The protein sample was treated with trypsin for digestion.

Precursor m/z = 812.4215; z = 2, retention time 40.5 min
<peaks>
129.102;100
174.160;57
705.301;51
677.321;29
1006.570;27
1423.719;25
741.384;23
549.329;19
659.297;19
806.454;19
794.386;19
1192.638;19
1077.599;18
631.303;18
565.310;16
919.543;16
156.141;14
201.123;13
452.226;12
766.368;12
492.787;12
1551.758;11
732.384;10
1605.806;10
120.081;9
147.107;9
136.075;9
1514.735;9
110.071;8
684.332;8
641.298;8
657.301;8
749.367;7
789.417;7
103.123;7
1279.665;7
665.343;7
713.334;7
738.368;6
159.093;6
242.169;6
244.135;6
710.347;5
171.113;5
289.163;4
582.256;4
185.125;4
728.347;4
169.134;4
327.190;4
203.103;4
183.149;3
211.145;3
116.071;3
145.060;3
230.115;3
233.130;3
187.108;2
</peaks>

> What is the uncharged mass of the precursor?
Take the m/z, subtract 1.00728, multiply what remains by 2, and you get 1622.828 Da.

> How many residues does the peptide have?
15 residues.

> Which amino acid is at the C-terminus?
R, arginine.

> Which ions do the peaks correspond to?
y2 +NR 289.163
y3 +Y 452.226
y4 +L 565.310
y6 +QI 806.454
y7 +L 919.543
y8 +S 1006.570
y9 +A 1077.599
y10 +D 1192.638
y11 +S 1279.665
y13 +SG 1423.719
b2 +SI 201.123
b8 705.301
immonium Y 136.075

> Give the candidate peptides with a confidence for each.
SISGSDASLQILYNR - near certain

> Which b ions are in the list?
b2 and b8.

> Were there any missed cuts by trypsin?
Zero missed sites.

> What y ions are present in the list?
y2, y3, y4, y6, y7, y8, y9, y10, y11 and y13.

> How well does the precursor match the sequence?
Taking 812.4205 as the calculated m/z, the error equals +1.3 ppm.